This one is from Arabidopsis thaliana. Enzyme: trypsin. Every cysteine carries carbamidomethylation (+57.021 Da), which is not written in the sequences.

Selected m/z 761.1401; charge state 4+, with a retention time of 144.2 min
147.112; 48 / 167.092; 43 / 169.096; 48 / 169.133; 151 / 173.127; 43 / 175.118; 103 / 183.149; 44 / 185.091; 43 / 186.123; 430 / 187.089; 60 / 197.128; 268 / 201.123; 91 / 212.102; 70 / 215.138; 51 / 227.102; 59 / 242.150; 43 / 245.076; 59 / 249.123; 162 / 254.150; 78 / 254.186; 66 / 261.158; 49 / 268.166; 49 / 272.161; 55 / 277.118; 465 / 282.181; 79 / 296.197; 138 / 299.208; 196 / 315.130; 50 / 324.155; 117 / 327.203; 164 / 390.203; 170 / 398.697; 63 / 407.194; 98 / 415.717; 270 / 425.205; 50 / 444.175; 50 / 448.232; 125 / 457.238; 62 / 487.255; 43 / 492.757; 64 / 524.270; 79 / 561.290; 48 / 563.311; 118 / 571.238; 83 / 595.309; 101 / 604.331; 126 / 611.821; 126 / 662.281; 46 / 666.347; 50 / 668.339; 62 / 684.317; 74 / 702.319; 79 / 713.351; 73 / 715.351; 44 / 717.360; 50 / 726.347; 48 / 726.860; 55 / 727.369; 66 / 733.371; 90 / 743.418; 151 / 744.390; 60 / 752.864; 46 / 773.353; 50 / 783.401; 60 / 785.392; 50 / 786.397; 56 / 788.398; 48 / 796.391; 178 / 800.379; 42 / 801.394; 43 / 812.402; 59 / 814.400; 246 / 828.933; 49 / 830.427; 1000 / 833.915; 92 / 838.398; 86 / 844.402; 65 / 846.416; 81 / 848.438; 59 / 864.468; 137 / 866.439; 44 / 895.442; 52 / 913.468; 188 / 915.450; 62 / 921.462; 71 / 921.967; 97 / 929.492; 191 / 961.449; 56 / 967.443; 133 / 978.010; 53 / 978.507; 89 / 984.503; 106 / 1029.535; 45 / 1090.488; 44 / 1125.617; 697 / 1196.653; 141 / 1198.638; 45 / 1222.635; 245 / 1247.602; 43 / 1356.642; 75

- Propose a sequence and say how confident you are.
  FELPPETVAAGDEFAASLAPVVPESEQLK (confident, 99%)

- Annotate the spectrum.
  147.112 [y1]; 169.096 [AP internal]; 169.133 [PV-CO internal]; 173.127 [TV-CO internal]; 197.128 [PV internal]; 201.123 [TV internal]; 227.102 [PE internal]; 242.150 [QL internal]; 245.076 [DE internal]; 249.123 [a2]; 254.150 [TVA-H2O internal]; 268.166 [APV internal]; 272.161 [TVA internal]; 277.118 [b2]; 282.181 [LAP internal]; 296.197 [PVV internal]; 315.130 [AAGD internal]; 324.155 [PPE internal]; 390.203 [b3]; 415.717 [y7++]; 425.205 [PPET internal]; 487.255 [b4]; 524.270 [PPETV internal]; 563.311 [y10++]; 571.238 [PESEQ internal]; 595.309 [PPETVA internal]; 604.331 [y5]; 684.317 [PESEQL internal]; 713.351 [b6]; 733.371 [y6]; 796.391 [b7-H2O]; 814.400 [b7]; 830.427 [y7]; 913.468 [b8]; 929.492 [y8]; 984.503 [b9]; 1125.617 [y10]; 1196.653 [y11]; 1356.642 [b13]

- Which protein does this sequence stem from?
  (thale cress) hypothetical protein (AXX17_At5g56720, A0A178UDG0), residues 234 to 262.

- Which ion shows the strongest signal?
  What appears at m/z 830.427 is y7, namely the last 7 residues (PESEQLK), charge 1+.